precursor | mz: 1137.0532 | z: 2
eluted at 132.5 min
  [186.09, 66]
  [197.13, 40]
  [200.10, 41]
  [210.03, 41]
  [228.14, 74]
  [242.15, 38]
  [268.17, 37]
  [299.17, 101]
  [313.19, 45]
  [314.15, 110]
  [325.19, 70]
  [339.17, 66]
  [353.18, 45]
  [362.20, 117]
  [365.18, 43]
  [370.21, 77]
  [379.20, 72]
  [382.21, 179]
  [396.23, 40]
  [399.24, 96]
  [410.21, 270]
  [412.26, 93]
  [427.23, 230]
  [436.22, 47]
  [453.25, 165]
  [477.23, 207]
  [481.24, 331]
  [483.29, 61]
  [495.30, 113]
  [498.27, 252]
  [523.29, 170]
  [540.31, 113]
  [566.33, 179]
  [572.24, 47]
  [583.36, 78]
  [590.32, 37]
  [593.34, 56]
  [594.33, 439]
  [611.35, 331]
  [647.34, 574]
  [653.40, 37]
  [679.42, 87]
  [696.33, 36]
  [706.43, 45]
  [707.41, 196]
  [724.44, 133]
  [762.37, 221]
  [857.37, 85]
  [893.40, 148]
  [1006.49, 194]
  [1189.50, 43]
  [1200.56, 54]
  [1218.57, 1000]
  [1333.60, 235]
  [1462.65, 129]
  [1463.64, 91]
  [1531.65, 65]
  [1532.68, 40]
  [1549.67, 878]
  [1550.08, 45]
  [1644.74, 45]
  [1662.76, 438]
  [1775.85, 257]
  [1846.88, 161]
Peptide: GAANLALISEDPDLMDGIDSQK
Assignment confidence: high, 99%
Matched intensity: 79%
Bond coverage: 16 of 21
Order not fixed by the main ion series: G1-A3, P12-D13, S20-K22
Fragment matches:
- 186.09: int(AN)
- 200.10: b3
- 228.14: int(NL)
- 299.17: int(ANL)
- 314.15: b4
- 362.20: y3
- 370.21: int(AANL)
- 399.24: a5
- 410.21: b5-NH3
- 412.26: int(NLAL)
- 427.23: b5
- 477.23: y4
- 481.24: b6-NH3
- 498.27: b6
- 572.24: int(PDLMD)
- 583.36: a7
- 590.32: y5
- 593.34: b7-H2O
- 594.33: b7-NH3
- 611.35: b7
- 647.34: y6
- 706.43: b8-H2O
- 707.41: b8-NH3
- 724.44: b8
- 762.37: y7
- 893.40: y8
- 1006.49: y9
- 1200.56: y11-H2O
- 1218.57: y11
- 1333.60: y12
- 1462.65: y13
- 1531.65: y14-H2O
- 1549.67: y14
- 1644.74: y15-H2O
- 1662.76: y15
- 1775.85: y16
- 1846.88: y17

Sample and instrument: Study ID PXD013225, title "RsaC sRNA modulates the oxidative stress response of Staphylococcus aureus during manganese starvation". Taxon: Staphylococcus aureus. The study examines how the atypical small RNA RsaC of Staphylococcus aureus controls the oxidative stress response, manganese import and nutritional immunity. Label-free proteomics compared cytoplasmic proteins of tested strains grown for 6 h in BHI or in manganese-depleted (chelex-treated) BHI with or without added MnCl2. The sample: material: cytoplasmic proteins; method: label-free nanoLC-MS/MS. Digestion enzyme: trypsin.